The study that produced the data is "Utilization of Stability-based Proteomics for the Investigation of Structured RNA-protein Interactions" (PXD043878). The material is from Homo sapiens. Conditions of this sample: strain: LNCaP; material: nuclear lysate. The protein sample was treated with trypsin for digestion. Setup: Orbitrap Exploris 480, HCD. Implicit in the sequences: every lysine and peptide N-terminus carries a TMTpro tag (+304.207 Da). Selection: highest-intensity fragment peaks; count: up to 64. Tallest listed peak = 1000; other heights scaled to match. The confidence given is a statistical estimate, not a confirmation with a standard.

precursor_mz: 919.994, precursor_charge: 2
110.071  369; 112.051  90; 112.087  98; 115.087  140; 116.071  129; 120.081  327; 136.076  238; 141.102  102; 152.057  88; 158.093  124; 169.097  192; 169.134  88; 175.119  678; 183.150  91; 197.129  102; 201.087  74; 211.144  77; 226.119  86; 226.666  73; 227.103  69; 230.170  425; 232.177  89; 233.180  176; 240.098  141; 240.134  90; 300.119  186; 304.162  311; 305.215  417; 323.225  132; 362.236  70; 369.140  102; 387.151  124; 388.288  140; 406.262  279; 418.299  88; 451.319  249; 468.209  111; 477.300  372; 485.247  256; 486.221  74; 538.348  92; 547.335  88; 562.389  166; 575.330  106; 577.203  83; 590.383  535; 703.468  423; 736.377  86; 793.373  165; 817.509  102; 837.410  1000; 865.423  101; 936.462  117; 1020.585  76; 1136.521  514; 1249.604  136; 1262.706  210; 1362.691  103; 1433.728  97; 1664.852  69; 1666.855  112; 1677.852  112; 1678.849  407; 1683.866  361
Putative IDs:
* TALLPSDSVFAEER [high]
Modifications: only the fixed ones
Bond coverage: 7 of 13
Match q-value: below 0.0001
Protein: Zinc finger protein 638 (ZNF638, Q14966)
Location: 1221-1234
Protein's organism: Homo sapiens
Order taken from the database: P5-D7, S8-E12
Matched peaks: y1+ 175.119; y2+ 304.162; y7+ 837.410; y10+ 1136.521; y11+ 1249.604; y12+ 1362.691; y13+ 1433.728; b1+ 406.262; b2+ 477.300; b3+ 590.383; b4+ 703.468; y1-NH3+ 158.093; y8-NH3++ 468.209; a3+ 562.389; internal LP-CO 183.150; internal AE 201.087; internal LP 211.144; internal PSD 300.119; internal PSDS 387.151; internal PSDSV 486.221; R-NH3 immonium 112.087; F immonium 120.081; intact tag 305.215